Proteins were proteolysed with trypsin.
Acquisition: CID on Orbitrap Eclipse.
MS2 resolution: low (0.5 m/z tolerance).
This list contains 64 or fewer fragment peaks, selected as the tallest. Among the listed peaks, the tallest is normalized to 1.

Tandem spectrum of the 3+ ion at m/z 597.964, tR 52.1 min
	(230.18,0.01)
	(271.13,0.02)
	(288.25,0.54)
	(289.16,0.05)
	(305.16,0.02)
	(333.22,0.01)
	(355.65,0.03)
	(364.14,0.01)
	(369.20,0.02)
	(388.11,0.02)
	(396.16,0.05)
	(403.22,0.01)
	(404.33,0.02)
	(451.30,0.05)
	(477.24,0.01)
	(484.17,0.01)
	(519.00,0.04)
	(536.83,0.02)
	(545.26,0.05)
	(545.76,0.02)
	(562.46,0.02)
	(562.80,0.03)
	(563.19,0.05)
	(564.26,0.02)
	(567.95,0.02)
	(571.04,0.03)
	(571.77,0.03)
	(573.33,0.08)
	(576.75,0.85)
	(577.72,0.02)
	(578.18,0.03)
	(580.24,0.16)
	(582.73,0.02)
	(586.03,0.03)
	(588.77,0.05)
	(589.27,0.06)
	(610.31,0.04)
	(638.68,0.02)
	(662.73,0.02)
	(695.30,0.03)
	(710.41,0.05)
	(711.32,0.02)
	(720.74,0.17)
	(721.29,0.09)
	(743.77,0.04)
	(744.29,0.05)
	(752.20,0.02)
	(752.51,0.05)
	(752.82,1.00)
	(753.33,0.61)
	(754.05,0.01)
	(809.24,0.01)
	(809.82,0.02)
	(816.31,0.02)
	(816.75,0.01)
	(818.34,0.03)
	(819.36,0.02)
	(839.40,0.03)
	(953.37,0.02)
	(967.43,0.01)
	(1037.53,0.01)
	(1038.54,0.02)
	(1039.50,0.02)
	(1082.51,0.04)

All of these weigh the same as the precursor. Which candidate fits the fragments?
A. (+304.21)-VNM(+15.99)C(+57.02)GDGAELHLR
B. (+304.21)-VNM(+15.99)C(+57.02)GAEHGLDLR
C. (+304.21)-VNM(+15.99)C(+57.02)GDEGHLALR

B; (+304.21)-VNM(+15.99)C(+57.02)GAEHGLDLR.

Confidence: 99%
Peaks accounted for:
ion	m/z
y2	288.25
y6 2+	355.65
y5	573.33
b8 2+	610.31
y6	710.41
y6 isotope	711.32
b11 2+	752.82
y7	839.40
b7	1082.51